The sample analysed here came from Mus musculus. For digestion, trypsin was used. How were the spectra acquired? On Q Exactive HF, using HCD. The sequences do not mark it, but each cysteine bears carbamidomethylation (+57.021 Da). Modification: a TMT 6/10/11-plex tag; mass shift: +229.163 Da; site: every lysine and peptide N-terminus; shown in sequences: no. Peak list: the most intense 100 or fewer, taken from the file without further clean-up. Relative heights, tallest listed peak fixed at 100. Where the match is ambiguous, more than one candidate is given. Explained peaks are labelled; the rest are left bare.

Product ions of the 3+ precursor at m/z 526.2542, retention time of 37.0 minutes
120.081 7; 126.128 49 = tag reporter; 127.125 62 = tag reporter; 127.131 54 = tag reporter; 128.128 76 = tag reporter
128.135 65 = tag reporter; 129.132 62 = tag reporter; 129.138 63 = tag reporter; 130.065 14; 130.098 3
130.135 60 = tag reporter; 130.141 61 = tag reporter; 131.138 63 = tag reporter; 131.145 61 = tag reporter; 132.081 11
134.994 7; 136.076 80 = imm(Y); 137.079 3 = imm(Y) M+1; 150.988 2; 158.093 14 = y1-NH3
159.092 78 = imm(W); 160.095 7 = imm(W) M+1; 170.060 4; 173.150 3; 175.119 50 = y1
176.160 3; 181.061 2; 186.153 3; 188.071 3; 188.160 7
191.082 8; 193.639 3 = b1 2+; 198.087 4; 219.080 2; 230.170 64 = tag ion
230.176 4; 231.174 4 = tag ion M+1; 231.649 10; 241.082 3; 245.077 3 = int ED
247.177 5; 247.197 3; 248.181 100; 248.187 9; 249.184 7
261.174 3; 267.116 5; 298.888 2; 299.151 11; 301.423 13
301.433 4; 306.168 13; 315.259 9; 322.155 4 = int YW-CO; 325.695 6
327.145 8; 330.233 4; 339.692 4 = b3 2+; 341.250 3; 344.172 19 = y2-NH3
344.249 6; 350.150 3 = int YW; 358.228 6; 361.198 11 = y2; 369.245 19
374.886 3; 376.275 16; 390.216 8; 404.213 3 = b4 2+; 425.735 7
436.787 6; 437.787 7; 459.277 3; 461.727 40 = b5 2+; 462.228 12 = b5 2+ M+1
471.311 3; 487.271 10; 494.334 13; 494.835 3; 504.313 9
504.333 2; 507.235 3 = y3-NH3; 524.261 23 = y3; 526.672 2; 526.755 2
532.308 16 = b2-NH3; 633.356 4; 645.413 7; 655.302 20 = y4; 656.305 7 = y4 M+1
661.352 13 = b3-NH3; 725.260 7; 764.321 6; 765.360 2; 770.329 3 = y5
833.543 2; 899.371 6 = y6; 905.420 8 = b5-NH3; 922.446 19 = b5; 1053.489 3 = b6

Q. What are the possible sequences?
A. RYEEDMYWR
Confidence: firm

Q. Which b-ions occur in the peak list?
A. b1, b3, b4, b5 and b6.

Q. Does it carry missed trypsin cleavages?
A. Missed after R1; count 1.

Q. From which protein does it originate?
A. Zinc finger RNA-binding protein (Zfr, O88532), residues 661 to 669.